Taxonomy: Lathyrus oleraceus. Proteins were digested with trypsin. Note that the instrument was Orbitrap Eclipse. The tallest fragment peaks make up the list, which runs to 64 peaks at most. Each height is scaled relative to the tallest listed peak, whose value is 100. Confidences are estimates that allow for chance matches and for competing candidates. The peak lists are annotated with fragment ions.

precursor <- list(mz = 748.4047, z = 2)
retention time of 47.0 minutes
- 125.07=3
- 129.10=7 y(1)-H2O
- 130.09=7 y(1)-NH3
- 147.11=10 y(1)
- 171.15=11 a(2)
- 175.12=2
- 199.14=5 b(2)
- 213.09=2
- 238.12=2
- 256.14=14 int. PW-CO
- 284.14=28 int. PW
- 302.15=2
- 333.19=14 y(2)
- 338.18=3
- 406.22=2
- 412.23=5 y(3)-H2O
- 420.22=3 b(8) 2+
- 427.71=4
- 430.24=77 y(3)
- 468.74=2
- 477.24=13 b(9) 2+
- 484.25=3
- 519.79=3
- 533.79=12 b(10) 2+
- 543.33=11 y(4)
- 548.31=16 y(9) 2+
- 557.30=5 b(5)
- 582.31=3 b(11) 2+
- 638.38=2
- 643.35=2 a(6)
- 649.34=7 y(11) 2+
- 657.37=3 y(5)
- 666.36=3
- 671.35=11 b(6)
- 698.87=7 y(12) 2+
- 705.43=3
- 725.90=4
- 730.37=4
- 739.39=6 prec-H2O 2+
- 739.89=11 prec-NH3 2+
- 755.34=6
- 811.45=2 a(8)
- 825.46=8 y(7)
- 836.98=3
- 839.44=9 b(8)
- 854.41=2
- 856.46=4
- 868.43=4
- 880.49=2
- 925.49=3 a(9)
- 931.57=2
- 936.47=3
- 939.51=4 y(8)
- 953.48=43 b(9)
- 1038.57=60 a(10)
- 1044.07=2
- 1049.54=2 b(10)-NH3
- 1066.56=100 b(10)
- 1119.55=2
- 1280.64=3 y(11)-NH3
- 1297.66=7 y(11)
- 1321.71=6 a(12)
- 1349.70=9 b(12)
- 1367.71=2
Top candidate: VVSDRNPANLPWK
Match probability: 99%
Formula: C67H106N20O19
Calculated mass: 1494.7943 Da
Error: +0.4 ppm
Bond coverage: 10 of 12
Residues whose order the peaks leave open: S3-D4, P7-A8